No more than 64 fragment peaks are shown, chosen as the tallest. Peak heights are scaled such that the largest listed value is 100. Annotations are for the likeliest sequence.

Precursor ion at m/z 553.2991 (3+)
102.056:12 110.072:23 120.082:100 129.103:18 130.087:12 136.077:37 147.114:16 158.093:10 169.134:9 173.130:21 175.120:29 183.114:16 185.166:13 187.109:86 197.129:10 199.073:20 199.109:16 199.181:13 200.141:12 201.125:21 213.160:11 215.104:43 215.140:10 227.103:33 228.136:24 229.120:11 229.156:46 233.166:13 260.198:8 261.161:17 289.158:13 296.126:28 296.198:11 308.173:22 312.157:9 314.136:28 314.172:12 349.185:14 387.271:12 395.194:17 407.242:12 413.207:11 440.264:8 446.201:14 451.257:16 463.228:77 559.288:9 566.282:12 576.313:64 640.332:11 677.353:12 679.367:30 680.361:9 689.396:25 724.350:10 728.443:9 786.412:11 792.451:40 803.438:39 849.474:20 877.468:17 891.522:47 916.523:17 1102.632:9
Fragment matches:
  175.120 y(1) +R
  349.185 y(3) +SS
  463.228 y(4) +N
  576.313 y(5) +L
  689.396 y(6) +L
  803.438 y(7) +N
  916.523 y(8) +L
  1102.632 y(10) +SV
  158.093 y(1)-NH3
  446.201 y(4)-NH3
  559.288 y(5)-NH3
  786.412 y(7)-NH3
  199.073 b(2)-H2O
  312.157 b(3)-H2O
  724.350 b(7)-H2O
  102.056 a(1)
  296.126 PES-H2O internal
  314.136 PES internal
  413.207 PESV internal
  640.332 PESVLN internal
Call: ESLPESVLNLLNSSR
Est. probability: 0.99
Alternatives: nothing close
Mods: none
Formula: C70H120N20O26
Calculated mass: 1656.8683 Da
Cleavages seen: 8 of 14
Taxon: Candida albicans
Precursor neutral mass: 1656.875 Da
Stretches of unproven order: E1-E5, S6-V7

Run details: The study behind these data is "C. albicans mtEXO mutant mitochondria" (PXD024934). The sample derives from Candida albicans. Experimental condition: material: isolated mitochondria; extract: FASP trypsin digest. Proteins were proteolysed with trypsin. Setup: LTQ Orbitrap Elite, HCD.